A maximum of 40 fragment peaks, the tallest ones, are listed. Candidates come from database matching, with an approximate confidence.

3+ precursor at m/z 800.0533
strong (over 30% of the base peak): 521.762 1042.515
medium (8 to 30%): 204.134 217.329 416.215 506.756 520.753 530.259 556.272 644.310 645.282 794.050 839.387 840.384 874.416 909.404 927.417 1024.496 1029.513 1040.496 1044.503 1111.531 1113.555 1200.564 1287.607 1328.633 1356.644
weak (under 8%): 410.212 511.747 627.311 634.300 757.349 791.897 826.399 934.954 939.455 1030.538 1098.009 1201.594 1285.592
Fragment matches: 204.134 -> y2; 416.215 -> y4; 530.259 -> y5; 645.282 -> y6; 874.416 -> y8; 1042.515 -> y10; 521.762 -> y10++; 1113.555 -> y11; 1200.564 -> y12; 1287.607 -> y13; 644.310 -> y13++; 840.384 -> b8; 927.417 -> b9; 1040.496 -> b10; 520.753 -> b10++; 1111.531 -> b11; 556.272 -> b11++; 1285.592 -> b13; 1356.644 -> b14; 934.954 -> b19++; 1098.009 -> b22++; 1024.496 -> y10-H2O; 909.404 -> b9-H2O; 511.747 -> b10-H2O++; 634.300 -> b13-H2O++; 1328.633 -> a14; 794.050 -> parent-H2O+++; 627.311 -> internal PATKDN
Peptide call: ATPRPDSN[+0.9840]SLASSAPATKDNPDGK
Confidence: 90%
Runners-up: -
Error: -1.1 ppm; Matched intensity: 80%; Bond coverage: 12 of 23; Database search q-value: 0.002; From protein: Treacle protein (Tcof1, O08784); Taxon: Mus musculus; Precursor neutral mass: 2397.138 Da; Residues whose order the peaks leave open: A1-N8, P15-A16, T17-K18, P21-D22, G23-K24

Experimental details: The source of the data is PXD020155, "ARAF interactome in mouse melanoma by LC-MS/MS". Sample origin: Mus musculus. Conditions of this sample: strain: NRAS-mutated mouse melanoma cells; material: cultured melanoma cells; medium: HAM F-12 with 10% fetal bovine serum; extract: anti-ARAF immunoprecipitation, on-bead tryptic digest. For digestion, trypsin was used. Setup: Q Exactive HF-X, HCD.